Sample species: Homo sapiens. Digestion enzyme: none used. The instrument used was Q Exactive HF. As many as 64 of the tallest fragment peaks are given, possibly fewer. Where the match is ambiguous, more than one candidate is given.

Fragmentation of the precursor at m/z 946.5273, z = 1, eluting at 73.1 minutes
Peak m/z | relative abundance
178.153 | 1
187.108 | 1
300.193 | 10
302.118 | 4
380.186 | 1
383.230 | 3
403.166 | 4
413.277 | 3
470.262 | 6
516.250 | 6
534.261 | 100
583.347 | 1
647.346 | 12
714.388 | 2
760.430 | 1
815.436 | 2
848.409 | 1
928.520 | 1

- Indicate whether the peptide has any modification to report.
  The answer is yes: oxidation on M7.

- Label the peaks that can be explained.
  187.108 is b2; 300.193 is b3; 302.118 is internal PGM[Oxidation]; 380.186 is y3; 403.166 is internal PGM[Oxidation]T; 413.277 is b4; 470.262 is y5-CH4SO; 516.250 is y5-H2O; 534.261 is y5; 583.347 is y6-CH4SO; 647.346 is y6; 714.388 is b7; 760.430 is y7; 815.436 is b8; 928.520 is parent-H2O

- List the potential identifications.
    SVIIPGM[Oxidation]TL: 98%

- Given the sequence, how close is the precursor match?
  The theoretical value, m/z 946.5278, yields a relative error of -0.5 ppm.